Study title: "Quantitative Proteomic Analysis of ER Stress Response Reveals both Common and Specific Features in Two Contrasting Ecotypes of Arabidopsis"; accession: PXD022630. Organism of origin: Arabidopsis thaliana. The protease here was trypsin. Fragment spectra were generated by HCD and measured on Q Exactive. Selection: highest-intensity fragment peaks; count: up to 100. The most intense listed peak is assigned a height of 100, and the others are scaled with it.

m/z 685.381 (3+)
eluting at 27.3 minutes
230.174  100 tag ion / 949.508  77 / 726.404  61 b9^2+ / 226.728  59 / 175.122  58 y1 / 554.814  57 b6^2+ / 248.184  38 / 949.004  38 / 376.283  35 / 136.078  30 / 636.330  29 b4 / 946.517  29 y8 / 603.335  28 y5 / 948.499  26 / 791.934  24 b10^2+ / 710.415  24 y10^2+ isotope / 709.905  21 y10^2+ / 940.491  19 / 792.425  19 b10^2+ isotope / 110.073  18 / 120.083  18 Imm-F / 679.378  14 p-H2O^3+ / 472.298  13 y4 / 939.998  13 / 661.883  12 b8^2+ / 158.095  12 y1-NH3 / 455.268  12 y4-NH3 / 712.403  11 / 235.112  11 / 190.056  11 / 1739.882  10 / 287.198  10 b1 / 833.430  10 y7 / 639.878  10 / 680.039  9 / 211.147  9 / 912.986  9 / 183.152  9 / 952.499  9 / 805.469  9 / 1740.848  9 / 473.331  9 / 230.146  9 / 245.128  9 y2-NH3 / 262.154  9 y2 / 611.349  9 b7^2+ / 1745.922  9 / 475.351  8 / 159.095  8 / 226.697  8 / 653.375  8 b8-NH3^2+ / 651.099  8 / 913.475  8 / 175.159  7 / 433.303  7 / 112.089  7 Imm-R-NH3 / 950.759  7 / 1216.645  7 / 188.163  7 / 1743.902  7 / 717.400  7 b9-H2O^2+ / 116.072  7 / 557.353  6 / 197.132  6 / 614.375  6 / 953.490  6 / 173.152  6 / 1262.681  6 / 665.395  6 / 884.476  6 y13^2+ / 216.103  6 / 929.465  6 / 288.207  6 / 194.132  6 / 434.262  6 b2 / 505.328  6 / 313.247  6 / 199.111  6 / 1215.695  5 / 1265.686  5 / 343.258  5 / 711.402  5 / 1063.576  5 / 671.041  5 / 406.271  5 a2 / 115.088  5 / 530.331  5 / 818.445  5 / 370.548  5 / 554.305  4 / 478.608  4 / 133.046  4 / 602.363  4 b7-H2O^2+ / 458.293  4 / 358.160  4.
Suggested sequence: (tmt)-GFSDK(tmt)DLTEMPLSR 99%
Mods: a TMT 6/10/11-plex tag on the N-terminus and a TMT 6/10/11-plex tag on K5; Molecular formula: C84[13C]8H150N20[15N]2O28S; Share of listed intensity explained: 45%; Cleavages seen: 10 of 13; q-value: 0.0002; Residues whose order the peaks leave open: S3-D4, K5-D6, P11-L12